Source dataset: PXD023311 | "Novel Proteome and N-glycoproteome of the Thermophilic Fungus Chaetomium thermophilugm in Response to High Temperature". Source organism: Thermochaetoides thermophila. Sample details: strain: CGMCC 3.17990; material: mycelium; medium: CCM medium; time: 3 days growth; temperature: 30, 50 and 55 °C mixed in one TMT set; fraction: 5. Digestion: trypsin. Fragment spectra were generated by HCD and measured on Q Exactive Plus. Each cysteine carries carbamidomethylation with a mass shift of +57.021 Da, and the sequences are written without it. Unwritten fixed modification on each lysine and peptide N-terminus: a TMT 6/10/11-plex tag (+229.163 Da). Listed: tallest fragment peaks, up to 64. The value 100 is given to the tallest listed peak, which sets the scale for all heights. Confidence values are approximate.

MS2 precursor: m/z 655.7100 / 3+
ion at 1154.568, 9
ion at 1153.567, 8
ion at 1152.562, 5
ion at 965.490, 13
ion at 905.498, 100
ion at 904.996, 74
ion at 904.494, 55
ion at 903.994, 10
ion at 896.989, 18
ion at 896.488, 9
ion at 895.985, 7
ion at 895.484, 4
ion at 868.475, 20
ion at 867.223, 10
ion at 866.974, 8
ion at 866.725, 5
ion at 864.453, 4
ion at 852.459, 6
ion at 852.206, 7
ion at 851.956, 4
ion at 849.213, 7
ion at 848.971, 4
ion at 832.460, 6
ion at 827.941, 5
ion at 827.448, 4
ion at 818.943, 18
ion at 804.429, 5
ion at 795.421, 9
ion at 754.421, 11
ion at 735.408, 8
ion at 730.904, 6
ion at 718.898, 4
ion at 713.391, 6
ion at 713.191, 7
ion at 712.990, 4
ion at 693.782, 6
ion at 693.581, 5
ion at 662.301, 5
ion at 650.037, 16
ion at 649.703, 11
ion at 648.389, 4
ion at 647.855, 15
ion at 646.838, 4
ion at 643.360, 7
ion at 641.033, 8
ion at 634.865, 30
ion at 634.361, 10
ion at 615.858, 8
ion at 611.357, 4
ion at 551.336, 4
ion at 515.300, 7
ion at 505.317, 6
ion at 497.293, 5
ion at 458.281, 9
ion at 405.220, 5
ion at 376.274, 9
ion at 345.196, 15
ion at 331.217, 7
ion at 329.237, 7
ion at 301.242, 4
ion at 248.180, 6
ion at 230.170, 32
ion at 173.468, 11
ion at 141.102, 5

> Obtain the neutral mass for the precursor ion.
Taking the proton mass 1.00728 off the m/z and then multiplying by 3 gives 1964.108 Da.

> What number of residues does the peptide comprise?
11 amino acid residues.

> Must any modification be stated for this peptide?
The answer is no.

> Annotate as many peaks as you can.
y1: 376.27
y2: 505.32
y3: 634.36
y4: 735.41
y5: 864.45
y6^2+: 611.36
y8^2+: 718.90
y9^2+: 754.42
y10^2+: 818.94
b1: 329.24
b2: 458.28
b6^2+: 551.34
b7^2+: 615.86
b9^2+: 730.90
b10^2+: 795.42
a1: 301.24
parent-H2O^3+: 649.70
parent-NH3^3+: 650.04
tag ion: 230.17

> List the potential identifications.
VEATNKETEEK
P(correct): 0.99

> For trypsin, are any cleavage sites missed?
It contains 1, located after K6.

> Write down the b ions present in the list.
b1, b2, b6, b7, b9 and b10.